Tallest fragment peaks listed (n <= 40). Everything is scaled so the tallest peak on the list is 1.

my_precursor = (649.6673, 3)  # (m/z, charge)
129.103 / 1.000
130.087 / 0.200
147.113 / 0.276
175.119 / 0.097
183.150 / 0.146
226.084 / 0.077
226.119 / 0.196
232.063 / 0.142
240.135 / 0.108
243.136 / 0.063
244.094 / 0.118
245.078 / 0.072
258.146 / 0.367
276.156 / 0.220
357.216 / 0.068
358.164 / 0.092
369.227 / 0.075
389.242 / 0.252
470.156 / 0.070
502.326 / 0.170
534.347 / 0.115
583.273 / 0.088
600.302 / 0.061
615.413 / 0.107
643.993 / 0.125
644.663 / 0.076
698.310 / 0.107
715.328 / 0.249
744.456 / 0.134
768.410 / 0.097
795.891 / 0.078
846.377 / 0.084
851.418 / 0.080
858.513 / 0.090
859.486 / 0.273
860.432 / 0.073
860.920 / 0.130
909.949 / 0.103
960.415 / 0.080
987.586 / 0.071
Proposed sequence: KVENEDMNKDQ(deam)ILLEK 0.99
Mods: deamidation on Q11 | Formula: C82H139N21O31S | Monoisotopic mass: 1945.9667 Da | Mass error: +6.9 ppm | Explained intensity: 77% | Cleavages seen: 13 of 15 | Protein match: Septin-2 (SEPTIN2, Q15019) | Location: 310-325 | Organism: Homo sapiens | Precursor neutral mass: 1945.980 Da
Peak annotations:
147.113 → y(1)
276.156 → y(2)
389.242 → y(3)
502.326 → y(4)
615.413 → y(5)
744.456 → y(6)
859.486 → y(7)
987.586 → y(8)
795.891 → y(13) 2+
909.949 → y(15) 2+
357.216 → b(3)
600.302 → b(5)
715.328 → b(6)
358.164 → b(6) 2+
846.377 → b(7)
960.415 → b(8)
129.103 → y(1)-H2O
130.087 → y(1)-NH3
258.146 → y(2)-H2O
851.418 → y(14)-H2O 2+
583.273 → b(5)-NH3
698.310 → b(6)-NH3
643.993 → parent-NH3 3+
226.084 → int EN-H2O
243.136 → int Q(deam)I
244.094 → int EN
245.078 → int ED

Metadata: Organism of origin: Homo sapiens. Proteolysis: trypsin. MS2 fragmentation method: HCD.